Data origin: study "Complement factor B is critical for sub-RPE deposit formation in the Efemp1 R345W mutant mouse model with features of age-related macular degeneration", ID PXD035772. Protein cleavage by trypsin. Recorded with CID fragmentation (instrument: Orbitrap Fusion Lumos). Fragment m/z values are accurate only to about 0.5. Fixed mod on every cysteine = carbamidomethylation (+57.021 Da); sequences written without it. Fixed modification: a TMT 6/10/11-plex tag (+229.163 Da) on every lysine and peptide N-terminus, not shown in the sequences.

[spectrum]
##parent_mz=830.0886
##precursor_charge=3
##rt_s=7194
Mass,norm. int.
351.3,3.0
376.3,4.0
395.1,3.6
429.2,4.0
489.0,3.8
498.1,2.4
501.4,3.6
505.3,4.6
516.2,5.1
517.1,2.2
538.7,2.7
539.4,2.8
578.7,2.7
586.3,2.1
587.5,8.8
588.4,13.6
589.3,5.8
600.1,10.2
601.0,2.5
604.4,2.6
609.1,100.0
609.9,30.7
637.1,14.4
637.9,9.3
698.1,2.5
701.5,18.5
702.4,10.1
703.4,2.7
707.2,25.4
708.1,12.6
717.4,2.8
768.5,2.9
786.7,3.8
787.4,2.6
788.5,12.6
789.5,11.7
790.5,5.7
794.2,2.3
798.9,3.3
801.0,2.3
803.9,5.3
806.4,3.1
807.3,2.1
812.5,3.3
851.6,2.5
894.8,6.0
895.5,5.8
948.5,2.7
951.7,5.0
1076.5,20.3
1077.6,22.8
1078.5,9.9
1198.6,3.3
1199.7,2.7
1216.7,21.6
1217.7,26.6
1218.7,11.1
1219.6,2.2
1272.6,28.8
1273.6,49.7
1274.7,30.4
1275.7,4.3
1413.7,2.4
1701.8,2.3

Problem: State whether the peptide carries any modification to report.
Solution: Yes, this peptide carries oxidation on M6.

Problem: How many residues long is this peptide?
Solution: 19 amino acid residues.

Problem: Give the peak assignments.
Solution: {"y1 +K": 376.3, "y2 +E": 505.3, "y3 +V": 604.4, "y4 +P": 701.5, "y4(2+)": 351.3, "y5 +S": 788.5, "y9": 1216.7, "y9(2+)": 609.1, "y11(2+) +PV": 707.2, "b3 +ASL": 501.4, "b4 +S": 588.4, "b8": 1076.5, "b9(2+) +P": 587.5, "b10 +V": 1272.6, "b10(2+)": 637.1, "y9-18": 1198.6, "y9-18(2+)": 600.1, "b4 M+1": 589.3, "y4 M+1": 702.4}

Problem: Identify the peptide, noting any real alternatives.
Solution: ASLSPM[+15.9949]DEPVPDSESPVEK
Probability: 0.99
Alternatives: none found

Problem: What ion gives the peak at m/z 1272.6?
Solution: Assignment for m/z 1272.6: b10, i.e. the first 10 residues (ASLSPMDEPV), charge 1+.

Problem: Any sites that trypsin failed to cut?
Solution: None were missed.

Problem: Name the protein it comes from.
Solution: Microtubule-associated protein 1B (Map1b, P14873), residues 1370 to 1388.

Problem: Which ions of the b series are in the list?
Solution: b3, b4, b8, b9 and b10.